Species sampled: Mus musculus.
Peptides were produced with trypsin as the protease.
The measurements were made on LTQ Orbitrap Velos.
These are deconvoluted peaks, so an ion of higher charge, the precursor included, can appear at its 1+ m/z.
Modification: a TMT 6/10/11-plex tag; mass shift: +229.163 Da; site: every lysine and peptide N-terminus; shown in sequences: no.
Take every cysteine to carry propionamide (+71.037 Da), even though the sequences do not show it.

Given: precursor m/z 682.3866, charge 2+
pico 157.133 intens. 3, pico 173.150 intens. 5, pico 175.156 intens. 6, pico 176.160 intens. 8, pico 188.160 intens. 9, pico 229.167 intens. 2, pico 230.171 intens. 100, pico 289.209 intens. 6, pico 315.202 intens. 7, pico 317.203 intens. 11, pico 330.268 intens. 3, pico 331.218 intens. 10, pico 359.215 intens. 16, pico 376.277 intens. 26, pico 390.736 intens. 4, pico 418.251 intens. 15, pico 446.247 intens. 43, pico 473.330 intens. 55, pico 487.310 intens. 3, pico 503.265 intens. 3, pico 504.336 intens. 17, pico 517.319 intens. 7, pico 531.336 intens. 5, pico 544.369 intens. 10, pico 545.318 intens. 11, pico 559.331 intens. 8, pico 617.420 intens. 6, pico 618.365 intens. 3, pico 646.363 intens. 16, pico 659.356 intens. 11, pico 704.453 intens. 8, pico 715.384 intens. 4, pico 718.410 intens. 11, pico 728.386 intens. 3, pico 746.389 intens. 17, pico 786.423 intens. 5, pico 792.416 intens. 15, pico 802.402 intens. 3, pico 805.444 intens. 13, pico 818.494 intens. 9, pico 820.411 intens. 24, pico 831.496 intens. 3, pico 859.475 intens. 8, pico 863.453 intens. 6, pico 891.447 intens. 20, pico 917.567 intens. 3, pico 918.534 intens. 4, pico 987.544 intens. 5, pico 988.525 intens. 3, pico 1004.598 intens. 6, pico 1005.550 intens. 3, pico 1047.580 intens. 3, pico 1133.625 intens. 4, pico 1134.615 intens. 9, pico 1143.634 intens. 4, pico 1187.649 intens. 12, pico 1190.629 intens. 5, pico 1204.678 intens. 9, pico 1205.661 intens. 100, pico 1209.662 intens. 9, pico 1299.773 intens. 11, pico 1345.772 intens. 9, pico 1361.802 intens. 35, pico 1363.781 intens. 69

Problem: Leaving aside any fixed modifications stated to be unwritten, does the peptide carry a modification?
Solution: No, none.

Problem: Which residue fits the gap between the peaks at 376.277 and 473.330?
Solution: The spacing comes out at 97.053. That corresponds to proline (P), residue mass 97.053.

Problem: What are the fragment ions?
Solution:
376.28 → y1+
473.33 → y2+
544.37 → y3+
718.41 → y4+
805.44 → y5+
918.53 → y6+
1047.58 → y7+
317.20 → b1+
446.25 → b2+
559.33 → b3+
646.36 → b4+
820.41 → b5+
891.45 → b6+
802.40 → b5-H2O+
289.21 → a1+
418.25 → a2+
531.34 → a3+
618.37 → a4+
792.42 → a5+
863.45 → a6+
230.17 → intact tag

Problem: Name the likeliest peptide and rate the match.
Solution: SELSCAPK (near certain, 99%)